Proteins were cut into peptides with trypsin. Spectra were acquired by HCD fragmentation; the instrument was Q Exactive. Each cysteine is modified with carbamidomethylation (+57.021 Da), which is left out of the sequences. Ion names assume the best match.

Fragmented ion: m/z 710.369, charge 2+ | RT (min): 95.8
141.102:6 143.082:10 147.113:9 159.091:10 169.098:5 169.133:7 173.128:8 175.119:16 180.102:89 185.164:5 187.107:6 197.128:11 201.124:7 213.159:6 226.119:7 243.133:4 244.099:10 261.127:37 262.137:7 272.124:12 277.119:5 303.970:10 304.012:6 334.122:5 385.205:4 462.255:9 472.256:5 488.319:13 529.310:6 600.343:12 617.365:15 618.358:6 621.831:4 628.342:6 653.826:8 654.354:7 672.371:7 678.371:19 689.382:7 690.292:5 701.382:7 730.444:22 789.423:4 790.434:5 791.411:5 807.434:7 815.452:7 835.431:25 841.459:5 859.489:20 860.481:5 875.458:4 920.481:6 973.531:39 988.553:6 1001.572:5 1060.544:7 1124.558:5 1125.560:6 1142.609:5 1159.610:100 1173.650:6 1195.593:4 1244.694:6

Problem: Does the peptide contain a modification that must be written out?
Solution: Reportable modification: yes; oxidation on M2.

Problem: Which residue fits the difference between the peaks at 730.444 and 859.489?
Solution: Peak-to-peak difference 129.045; matches glutamate (E), residue mass 129.043.

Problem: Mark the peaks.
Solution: 159.091 immonium W, 175.119 y1, 197.128 b2-CH4SO, 261.127 b2, 488.319 y4, 617.365 y5, 621.831 y10-CH4SO²⁺, 653.826 y10²⁺, 678.371 parent-CH4SO²⁺, 690.292 b5, 730.444 y6, 859.489 y7, 973.531 y8, 1159.610 y9

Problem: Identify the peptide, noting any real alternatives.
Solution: IM(ox)WNELETLVR
Estimated confidence: 99%

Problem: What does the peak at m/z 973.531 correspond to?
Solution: The ion observed at m/z 973.531 is y8. It represents the last 8 residues (NELETLVR), charge 1+.

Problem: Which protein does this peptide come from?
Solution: Integrator complex subunit 13 (INTS13, A0A3Q1M7G4), residues 531 to 541.